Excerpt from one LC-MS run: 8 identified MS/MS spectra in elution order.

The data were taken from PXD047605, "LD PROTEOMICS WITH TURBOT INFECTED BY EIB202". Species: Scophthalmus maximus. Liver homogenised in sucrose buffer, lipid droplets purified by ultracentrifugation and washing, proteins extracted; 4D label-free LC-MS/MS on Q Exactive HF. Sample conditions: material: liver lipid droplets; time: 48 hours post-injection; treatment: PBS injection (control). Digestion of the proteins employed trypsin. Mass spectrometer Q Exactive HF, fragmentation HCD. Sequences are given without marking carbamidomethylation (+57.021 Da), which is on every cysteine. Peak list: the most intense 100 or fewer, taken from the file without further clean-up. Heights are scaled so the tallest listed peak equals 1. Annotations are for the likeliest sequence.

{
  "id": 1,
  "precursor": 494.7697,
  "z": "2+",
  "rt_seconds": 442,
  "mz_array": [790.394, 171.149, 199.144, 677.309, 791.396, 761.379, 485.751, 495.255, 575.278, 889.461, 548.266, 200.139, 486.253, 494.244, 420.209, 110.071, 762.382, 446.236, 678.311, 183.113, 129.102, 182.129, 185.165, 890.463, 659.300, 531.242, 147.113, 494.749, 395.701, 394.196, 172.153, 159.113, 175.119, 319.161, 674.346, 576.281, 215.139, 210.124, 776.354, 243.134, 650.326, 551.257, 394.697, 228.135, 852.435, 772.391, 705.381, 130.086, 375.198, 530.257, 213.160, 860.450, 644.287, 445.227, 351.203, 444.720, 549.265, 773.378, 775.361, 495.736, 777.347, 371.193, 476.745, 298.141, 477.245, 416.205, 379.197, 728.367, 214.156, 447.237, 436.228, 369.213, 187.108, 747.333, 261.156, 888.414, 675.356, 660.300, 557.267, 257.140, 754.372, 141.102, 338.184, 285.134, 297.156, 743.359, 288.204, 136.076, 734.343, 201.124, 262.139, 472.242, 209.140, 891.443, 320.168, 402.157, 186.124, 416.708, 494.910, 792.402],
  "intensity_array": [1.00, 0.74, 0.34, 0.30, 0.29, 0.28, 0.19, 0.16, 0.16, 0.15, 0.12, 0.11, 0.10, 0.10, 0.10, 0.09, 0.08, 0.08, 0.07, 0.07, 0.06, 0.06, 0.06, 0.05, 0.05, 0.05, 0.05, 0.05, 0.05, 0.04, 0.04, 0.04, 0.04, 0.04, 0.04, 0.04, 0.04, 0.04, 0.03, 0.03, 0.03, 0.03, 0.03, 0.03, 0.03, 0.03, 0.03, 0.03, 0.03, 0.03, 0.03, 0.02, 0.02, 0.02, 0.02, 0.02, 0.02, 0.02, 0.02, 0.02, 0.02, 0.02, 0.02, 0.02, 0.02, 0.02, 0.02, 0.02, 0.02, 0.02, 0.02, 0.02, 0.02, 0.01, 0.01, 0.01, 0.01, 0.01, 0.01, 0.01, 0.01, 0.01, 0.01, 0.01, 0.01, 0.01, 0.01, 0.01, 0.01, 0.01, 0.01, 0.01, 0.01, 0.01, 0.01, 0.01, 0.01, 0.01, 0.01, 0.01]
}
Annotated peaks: y1 at 147.113 | y2 at 262.139 | y3 at 319.161 | y4 at 420.209 | y5 at 548.266 | y6 at 677.309 | y7 at 790.394 | y7²⁺ at 395.701 | y8 at 889.461 | b2 at 199.144 | y1-H2O at 129.102 | y1-NH3 at 130.086 | y5-H2O at 530.257 | y5-NH3 at 531.242 | y6-H2O at 659.300 | y8-H2O²⁺ at 436.228 | a2 at 171.149 | internal-VI-CO at 185.165 | internal-VI at 213.160 | internal-IE-CO at 215.139 | internal-IE at 243.134 | internal-IEQ at 371.193 | internal-IEQT at 472.242 | a2 M+1 at 172.153 | y5 M+1 at 549.265 | y6-H2O M+1 at 660.300 | y6 M+1 at 678.311 | y7 M+1 at 791.396 | y7 M+2 at 792.402 | y8 M+1 at 890.463
Likeliest peptide: VVIEQTGDK, 99%
Chemical formula: C42H73N11O16
Intensity explained: 59%
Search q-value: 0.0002
Neutral mass: 987.525 Da

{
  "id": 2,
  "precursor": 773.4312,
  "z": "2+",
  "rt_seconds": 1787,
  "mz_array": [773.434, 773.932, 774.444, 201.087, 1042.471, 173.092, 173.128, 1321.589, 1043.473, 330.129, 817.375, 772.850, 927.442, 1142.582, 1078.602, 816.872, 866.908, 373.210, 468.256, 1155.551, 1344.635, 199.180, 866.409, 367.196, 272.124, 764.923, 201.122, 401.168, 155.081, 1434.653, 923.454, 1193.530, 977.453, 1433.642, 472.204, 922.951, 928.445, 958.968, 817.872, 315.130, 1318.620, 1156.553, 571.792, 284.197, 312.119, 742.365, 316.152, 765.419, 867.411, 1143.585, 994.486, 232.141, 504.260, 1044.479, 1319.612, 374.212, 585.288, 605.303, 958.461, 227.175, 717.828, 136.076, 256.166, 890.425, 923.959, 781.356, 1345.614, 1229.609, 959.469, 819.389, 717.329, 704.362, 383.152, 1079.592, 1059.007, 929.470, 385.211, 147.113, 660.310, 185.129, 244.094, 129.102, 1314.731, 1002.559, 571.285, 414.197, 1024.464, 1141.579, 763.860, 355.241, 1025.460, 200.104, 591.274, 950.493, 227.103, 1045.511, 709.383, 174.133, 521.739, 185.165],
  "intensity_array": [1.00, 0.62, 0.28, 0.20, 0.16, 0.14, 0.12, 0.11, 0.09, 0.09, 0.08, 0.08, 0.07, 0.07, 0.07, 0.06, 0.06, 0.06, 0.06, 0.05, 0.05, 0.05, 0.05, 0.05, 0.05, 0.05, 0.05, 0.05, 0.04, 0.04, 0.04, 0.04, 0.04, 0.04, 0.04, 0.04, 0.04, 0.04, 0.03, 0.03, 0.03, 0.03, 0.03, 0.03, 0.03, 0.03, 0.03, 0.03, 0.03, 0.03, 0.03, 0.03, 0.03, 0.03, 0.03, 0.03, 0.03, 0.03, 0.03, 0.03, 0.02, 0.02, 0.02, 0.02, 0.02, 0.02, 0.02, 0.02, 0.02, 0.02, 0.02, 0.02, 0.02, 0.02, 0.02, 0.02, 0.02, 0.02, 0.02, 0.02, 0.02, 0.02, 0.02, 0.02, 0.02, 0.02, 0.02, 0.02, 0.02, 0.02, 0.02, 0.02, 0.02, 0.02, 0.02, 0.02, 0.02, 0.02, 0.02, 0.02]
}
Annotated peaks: y2 at 232.141 | y8 at 950.493 | y9 at 1078.602 | b4 at 468.256 | b11 at 1314.731 | prec-NH3²⁺ at 764.923 | prec²⁺ at 773.434 | prec-NH3²⁺ M+1 at 765.419 | prec²⁺ M+1 at 773.932
Likeliest peptide: RVPDKPFVVFEGR, 90%
Chemical formula: C72H112N20O18
Intensity explained: 33%
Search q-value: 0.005
Neutral mass: 1544.848 Da
Likely also present: ILGADTSADLEETGR, charge 2, m/z 774.38; its peaks: b2 at 227.175 | b3 at 284.197 | y5 at 591.274 | y6 at 704.362 | y7 at 819.389 | y8 at 890.425 | y9 at 977.453 | y11 at 1193.530 | y13 at 1321.589

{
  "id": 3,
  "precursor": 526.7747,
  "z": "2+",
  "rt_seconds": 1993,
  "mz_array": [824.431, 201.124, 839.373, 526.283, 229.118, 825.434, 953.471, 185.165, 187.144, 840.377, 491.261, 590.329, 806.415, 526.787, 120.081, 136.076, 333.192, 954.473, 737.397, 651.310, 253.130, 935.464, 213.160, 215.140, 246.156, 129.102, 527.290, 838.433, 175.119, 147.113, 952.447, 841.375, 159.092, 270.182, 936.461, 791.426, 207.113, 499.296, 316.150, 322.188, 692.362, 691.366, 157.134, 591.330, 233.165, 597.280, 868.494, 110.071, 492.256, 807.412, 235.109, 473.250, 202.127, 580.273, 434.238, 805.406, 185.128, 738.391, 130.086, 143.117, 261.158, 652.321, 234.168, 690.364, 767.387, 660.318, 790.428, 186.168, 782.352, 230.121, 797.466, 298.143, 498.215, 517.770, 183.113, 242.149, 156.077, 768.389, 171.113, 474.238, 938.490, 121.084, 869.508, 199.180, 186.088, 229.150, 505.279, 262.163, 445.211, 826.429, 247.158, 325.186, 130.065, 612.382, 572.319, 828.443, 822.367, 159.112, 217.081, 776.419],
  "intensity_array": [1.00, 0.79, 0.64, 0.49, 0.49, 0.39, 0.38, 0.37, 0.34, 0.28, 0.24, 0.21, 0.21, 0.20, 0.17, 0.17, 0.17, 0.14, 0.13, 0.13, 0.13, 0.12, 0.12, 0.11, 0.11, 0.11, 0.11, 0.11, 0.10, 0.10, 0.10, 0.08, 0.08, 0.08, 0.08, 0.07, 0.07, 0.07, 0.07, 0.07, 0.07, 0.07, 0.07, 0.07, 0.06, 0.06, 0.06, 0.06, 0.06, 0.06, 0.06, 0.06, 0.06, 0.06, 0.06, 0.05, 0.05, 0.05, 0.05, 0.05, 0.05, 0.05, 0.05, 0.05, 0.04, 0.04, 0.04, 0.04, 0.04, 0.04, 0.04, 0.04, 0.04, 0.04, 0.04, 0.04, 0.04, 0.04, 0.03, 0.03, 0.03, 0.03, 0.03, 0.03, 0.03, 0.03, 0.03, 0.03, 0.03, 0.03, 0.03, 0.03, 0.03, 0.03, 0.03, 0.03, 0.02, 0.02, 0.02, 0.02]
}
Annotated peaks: y1 at 147.113 | y2 at 333.192 | y3 at 434.238 | y4 at 491.261 | y5 at 590.329 | y6 at 737.397 | y7 at 824.431 | y8 at 953.471 | b2 at 229.118 | b3 at 316.150 | y1-H2O at 129.102 | y1-NH3 at 130.086 | y4-H2O at 473.250 | y4-NH3 at 474.238 | y5-H2O at 572.319 | y7-H2O at 806.415 | y8-H2O at 935.464 | b3-H2O at 298.143 | b4-H2O at 445.211 | a2 at 201.124 | prec-H2O²⁺ at 517.770 | internal-SF-CO at 207.113 | internal-ES at 217.081 | internal-SF at 235.109 | Imm-F at 120.081 | Imm-W at 159.092 | Imm-F M+1 at 121.084 | a2 M+1 at 202.127 | b2 M+1 at 230.121 | y5 M+1 at 591.330 | y7-H2O M+1 at 807.412 | y7 M+1 at 825.434 | y8-H2O M+1 at 936.461 | y8 M+1 at 954.473
Likeliest peptide: VESFVGTWK, 99%
Chemical formula: C50H73N11O14
Intensity explained: 49%
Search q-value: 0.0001
Neutral mass: 1051.535 Da

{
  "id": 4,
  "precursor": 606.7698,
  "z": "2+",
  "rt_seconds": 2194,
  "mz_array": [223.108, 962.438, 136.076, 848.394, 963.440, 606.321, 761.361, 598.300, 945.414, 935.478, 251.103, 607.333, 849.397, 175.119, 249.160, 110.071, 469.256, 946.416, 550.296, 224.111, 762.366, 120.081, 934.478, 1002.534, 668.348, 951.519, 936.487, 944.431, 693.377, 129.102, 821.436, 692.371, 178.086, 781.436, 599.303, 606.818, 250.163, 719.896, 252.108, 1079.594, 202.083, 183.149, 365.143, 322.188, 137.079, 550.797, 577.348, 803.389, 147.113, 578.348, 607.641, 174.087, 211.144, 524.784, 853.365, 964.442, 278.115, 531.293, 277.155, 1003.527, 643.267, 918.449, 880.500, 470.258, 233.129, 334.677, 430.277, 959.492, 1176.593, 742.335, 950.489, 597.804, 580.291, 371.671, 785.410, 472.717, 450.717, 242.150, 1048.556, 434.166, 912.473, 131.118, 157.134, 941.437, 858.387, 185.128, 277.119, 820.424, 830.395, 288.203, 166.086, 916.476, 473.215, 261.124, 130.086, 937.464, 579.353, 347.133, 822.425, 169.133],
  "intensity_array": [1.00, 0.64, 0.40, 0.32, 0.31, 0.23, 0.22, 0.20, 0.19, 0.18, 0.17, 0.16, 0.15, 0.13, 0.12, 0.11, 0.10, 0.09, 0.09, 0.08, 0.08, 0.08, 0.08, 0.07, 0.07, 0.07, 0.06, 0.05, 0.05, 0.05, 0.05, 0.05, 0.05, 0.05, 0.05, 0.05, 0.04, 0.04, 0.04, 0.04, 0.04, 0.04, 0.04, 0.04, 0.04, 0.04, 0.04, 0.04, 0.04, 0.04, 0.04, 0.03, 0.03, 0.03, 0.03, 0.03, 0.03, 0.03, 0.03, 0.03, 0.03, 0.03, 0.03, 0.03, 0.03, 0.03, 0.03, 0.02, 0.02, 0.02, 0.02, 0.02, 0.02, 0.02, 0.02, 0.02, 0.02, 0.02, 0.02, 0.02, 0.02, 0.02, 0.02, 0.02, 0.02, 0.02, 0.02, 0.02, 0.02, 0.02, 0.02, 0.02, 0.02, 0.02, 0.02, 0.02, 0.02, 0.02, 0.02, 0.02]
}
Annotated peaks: y1 at 175.119 | y2 at 322.188 | y3 at 469.256 | y4 at 598.300 | y5 at 761.361 | y6 at 848.394 | y7 at 962.438 | b2 at 251.103 | b3 at 365.143 | y4-H2O at 580.291 | y7-H2O at 944.431 | y7-NH3 at 945.414 | y7-H2O²⁺ at 472.717 | b3-H2O at 347.133 | b4-H2O at 434.166 | a2 at 223.108 | internal-NS-CO at 174.087 | internal-NS at 202.083 | internal-EF at 277.119 | internal-YN at 278.115 | Imm-F at 120.081 | Imm-Y at 136.076 | Imm-Y M+1 at 137.079 | a2 M+1 at 224.111 | y3 M+1 at 470.258 | y7-H2O²⁺ M+1 at 473.215 | y4 M+1 at 599.303 | y5 M+1 at 762.366 | y6 M+1 at 849.397 | y7-NH3 M+1 at 946.416 | y7 M+1 at 963.440 | y7 M+2 at 964.442
Likeliest peptide: SYNSYEFFR, 99%
Chemical formula: C57H73N13O17
Intensity explained: 62%
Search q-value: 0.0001
Neutral mass: 1211.525 Da
Likely also present: HNMPYVQAVIHEVQR, charge 3, m/z 607.64; its peaks: b2 at 252.108 | b5 at 643.267 | y5 at 668.348 | b6 at 742.335 | y6 at 781.436 | y7 at 880.500 | b8 at 941.437 | y9 at 1079.594

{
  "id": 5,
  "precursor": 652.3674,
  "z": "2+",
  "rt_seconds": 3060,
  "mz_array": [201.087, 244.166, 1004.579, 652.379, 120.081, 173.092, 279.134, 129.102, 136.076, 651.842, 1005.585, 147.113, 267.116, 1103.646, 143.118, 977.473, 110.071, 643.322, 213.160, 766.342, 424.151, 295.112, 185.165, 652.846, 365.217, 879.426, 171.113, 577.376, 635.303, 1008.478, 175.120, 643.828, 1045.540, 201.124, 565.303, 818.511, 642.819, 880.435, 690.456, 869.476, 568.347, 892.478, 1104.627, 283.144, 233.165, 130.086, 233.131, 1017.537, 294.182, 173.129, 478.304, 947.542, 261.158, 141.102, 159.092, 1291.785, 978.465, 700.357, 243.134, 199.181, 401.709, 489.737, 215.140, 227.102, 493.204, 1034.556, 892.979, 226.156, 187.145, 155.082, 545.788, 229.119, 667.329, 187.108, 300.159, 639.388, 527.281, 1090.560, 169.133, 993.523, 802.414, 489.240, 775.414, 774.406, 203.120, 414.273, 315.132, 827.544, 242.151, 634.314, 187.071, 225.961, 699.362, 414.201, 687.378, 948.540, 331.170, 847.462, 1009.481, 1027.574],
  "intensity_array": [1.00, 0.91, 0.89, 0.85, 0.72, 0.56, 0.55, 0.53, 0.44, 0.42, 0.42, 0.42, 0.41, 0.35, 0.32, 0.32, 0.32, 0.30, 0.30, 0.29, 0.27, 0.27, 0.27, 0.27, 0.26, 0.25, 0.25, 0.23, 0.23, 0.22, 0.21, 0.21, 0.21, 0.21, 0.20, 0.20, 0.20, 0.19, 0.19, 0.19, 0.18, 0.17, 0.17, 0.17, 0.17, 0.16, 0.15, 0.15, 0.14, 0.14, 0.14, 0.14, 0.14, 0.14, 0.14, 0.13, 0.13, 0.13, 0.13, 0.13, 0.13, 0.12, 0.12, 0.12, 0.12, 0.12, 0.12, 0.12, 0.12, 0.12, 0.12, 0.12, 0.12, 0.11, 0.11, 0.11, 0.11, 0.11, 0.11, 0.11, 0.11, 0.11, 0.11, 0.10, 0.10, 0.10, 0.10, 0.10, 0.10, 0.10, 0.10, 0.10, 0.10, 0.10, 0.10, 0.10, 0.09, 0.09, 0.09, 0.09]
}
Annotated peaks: y1 at 147.113 | y2 at 294.182 | y3 at 365.217 | y4 at 478.304 | y5 at 577.376 | y6 at 690.456 | y7 at 818.511 | y9 at 1004.579 | y10 at 1103.646 | b2 at 201.087 | b3 at 300.159 | y1-H2O at 129.102 | y1-NH3 at 130.086 | b10-NH3 at 993.523 | a2 at 173.092 | internal-GEQ at 315.132 | internal-VGEQ at 414.201 | Imm-F at 120.081 | y9 M+1 at 1005.585
Likeliest peptide: AEVGEQIVIAFK, 99%
Chemical formula: C60H98N14O18
Intensity explained: 30%
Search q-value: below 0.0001
Neutral mass: 1302.720 Da

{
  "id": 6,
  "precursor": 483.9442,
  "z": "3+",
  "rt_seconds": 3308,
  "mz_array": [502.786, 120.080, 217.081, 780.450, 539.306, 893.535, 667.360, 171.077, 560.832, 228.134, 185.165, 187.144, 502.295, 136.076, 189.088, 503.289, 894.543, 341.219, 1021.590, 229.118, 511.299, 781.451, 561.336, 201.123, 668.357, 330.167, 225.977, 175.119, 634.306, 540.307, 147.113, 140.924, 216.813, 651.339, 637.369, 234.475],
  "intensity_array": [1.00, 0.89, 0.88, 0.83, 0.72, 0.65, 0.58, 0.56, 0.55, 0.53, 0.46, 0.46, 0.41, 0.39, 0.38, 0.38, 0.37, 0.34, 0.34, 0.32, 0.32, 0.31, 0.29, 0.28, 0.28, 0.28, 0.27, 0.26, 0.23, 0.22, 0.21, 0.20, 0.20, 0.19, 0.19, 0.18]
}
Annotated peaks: y1 at 175.119 | y4 at 539.306 | y5 at 667.360 | y6 at 780.450 | y7 at 893.535 | y8 at 1021.590 | y8²⁺ at 511.299 | y9²⁺ at 560.832 | b2 at 217.081 | b3 at 330.167 | y8-NH3²⁺ at 502.786 | a2 at 189.088 | internal-DL-CO at 201.123 | internal-VQ at 228.134 | internal-DL at 229.118 | internal-LVQ at 341.219 | y8-NH3²⁺ M+1 at 503.289 | y4 M+1 at 540.307 | y9²⁺ M+1 at 561.336 | y6 M+1 at 781.451 | y7 M+1 at 894.543
Likeliest peptide: TDLVQIIQHNLR, 99%
Chemical formula: C63H108N20O19
Intensity explained: 66%
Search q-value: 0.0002
Neutral mass: 1448.811 Da

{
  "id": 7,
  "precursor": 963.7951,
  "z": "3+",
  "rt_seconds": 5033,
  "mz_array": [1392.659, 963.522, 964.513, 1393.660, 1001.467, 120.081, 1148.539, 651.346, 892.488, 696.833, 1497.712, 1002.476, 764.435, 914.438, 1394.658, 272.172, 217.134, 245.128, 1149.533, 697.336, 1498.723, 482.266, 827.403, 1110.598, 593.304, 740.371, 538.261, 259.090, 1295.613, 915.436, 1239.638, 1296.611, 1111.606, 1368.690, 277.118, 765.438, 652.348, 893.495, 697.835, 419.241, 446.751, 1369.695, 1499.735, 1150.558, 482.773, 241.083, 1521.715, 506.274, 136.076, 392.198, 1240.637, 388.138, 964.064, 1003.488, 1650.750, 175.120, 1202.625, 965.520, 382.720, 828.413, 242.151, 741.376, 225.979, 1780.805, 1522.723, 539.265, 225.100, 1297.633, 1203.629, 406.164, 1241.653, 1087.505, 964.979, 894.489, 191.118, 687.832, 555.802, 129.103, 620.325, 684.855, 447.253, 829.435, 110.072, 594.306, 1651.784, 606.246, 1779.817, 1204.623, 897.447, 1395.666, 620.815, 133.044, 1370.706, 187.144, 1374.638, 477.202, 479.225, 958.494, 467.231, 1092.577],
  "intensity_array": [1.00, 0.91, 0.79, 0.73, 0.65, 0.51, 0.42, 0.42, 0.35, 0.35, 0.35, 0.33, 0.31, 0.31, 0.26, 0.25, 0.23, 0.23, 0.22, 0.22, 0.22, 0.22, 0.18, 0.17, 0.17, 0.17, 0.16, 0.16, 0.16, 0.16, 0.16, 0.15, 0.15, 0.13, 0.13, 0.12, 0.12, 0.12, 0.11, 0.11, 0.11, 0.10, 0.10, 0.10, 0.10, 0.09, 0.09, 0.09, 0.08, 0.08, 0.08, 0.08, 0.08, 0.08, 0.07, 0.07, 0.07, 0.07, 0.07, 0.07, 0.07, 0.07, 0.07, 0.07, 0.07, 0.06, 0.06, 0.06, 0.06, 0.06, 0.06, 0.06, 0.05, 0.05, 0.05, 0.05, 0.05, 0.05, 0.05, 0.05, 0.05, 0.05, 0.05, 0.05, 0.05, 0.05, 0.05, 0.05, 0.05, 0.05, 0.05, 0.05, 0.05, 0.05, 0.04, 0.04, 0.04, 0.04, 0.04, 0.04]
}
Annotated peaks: y1 at 175.120 | y2 at 272.172 | y3 at 419.241 | y4 at 506.274 | y5 at 593.304 | y6 at 740.371 | y7 at 827.403 | y8 at 914.438 | y9 at 1001.467 | y10 at 1148.539 | y11 at 1295.613 | y12 at 1392.659 | y12²⁺ at 696.833 | y13 at 1521.715 | y14 at 1650.750 | y15 at 1779.817 | b2 at 225.100 | b4 at 467.231 | b5 at 538.261 | b6 at 651.346 | b7 at 764.435 | b7²⁺ at 382.720 | b8 at 892.488 | b8²⁺ at 446.751 | b9²⁺ at 482.266 | b10 at 1110.598 | b10²⁺ at 555.802 | b11 at 1239.638 | b11²⁺ at 620.325 | b12 at 1368.690 | b12²⁺ at 684.855 | b13 at 1497.712 | y4-NH3²⁺ at 245.128 | y12-H2O at 1374.638 | y12-H2O²⁺ at 687.832 | b10-H2O at 1092.577 | internal-LQ at 242.151 | internal-FE at 277.118 | internal-EEE at 388.138 | internal-PFF at 392.198 | internal-FEE at 406.164 | internal-AFEE at 477.202 | Imm-H at 110.072 | Imm-F at 120.081 | b8²⁺ M+1 at 447.253 | b5 M+1 at 539.265 | y5 M+1 at 594.306 | b6 M+1 at 652.348 | y12²⁺ M+1 at 697.336 | y12²⁺ M+2 at 697.835 | y6 M+1 at 741.376 | b7 M+1 at 765.438 | y7 M+1 at 828.413 | b8 M+1 at 893.495 | y8 M+1 at 915.436 | y9 M+1 at 1002.476 | y9 M+2 at 1003.488 | b10 M+1 at 1111.606 | y10 M+1 at 1149.533 | b11 M+1 at 1240.637 | y11 M+1 at 1296.611 | b12 M+1 at 1369.695 | b12 M+2 at 1370.706 | y12 M+1 at 1393.660 | y12 M+2 at 1394.658 | y12 M+3 at 1395.666 | b13 M+1 at 1498.723 | b13 M+2 at 1499.735 | y13 M+1 at 1522.723 | y15 M+1 at 1780.805
Likeliest peptide: SHLEALLQAFEEEPFFSSSFSSFPR, 99%
Chemical formula: C134H189N31O41
Intensity explained: 77%
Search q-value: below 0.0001
Neutral mass: 2888.363 Da

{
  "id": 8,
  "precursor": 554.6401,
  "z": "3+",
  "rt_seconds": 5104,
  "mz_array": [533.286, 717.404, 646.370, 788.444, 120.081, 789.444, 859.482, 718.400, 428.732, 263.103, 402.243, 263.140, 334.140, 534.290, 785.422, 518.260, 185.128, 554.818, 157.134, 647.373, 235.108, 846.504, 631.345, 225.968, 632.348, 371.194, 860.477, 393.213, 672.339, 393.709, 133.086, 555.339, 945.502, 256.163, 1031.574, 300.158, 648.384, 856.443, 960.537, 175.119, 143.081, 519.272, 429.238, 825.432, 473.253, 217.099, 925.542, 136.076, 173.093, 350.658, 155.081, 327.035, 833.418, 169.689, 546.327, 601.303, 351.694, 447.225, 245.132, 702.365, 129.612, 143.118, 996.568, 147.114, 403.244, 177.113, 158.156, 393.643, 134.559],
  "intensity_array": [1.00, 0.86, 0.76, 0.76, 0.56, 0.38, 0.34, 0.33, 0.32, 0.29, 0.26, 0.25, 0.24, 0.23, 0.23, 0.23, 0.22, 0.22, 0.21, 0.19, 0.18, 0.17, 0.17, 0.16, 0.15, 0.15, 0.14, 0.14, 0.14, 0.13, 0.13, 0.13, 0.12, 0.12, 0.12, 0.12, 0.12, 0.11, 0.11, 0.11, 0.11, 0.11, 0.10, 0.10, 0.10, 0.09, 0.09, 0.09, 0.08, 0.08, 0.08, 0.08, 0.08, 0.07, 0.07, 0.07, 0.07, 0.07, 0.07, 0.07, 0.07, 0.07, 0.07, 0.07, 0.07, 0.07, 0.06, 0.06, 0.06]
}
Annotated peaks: y1 at 175.119 | y3 at 402.243 | y4 at 533.286 | y5 at 646.370 | y6 at 717.404 | y7 at 788.444 | y8 at 859.482 | y9 at 960.537 | y10 at 1031.574 | b2 at 263.103 | b3 at 334.140 | b4 at 447.225 | b5 at 518.260 | b6 at 631.345 | b10 at 945.502 | b8-H2O at 785.422 | a2 at 235.108 | internal-AA at 143.081 | internal-AT-H2O at 155.081 | internal-AL-CO at 157.134 | internal-AT at 173.093 | internal-AL at 185.128 | internal-LM at 245.132 | internal-ALA at 256.163 | internal-DAL at 300.158 | internal-DALA at 371.194 | Imm-F at 120.081 | y3 M+1 at 403.244 | y4 M+1 at 534.290 | y5 M+1 at 647.373 | y7 M+1 at 789.444
Likeliest peptide: FDALALATAAALMNIR, 99%
Chemical formula: C74H124N20O21S
Intensity explained: 66%
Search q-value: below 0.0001
Neutral mass: 1660.898 Da